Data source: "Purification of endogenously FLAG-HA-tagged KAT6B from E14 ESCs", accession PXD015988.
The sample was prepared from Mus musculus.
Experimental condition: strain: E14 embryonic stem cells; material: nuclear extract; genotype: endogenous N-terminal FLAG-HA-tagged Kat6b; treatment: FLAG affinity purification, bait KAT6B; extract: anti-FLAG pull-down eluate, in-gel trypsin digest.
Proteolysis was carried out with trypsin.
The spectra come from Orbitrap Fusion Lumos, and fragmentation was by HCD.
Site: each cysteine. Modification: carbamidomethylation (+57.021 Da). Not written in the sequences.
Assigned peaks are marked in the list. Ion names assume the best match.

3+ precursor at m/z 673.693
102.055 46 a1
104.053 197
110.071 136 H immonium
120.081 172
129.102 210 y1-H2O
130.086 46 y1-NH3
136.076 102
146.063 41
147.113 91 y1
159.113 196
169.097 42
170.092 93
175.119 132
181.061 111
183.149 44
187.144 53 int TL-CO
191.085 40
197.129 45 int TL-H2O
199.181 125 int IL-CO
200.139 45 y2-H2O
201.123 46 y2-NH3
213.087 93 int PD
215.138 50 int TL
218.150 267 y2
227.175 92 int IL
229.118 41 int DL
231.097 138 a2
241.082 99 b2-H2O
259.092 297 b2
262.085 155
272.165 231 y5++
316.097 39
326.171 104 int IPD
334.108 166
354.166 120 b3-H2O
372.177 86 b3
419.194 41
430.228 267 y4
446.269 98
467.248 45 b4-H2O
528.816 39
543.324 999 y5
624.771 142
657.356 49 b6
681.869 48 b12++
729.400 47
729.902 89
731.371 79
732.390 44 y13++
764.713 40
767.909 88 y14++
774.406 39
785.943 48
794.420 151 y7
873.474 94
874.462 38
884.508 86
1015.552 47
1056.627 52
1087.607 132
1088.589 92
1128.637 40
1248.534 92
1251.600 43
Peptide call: EEILATLNDLIHNIPDAK, confident, 99%
Elemental formula: C89H147N23O30; Calculated mass: 2018.0684 Da; Cleavages seen: 11 of 17; Source protein: Cytoskeleton-associated protein 2 (Ckap2, Q3V1H1); Position in protein: 430-447; Measured neutral mass: 2018.057 Da; Order not shown by the fragments: L7-I11, P15-D16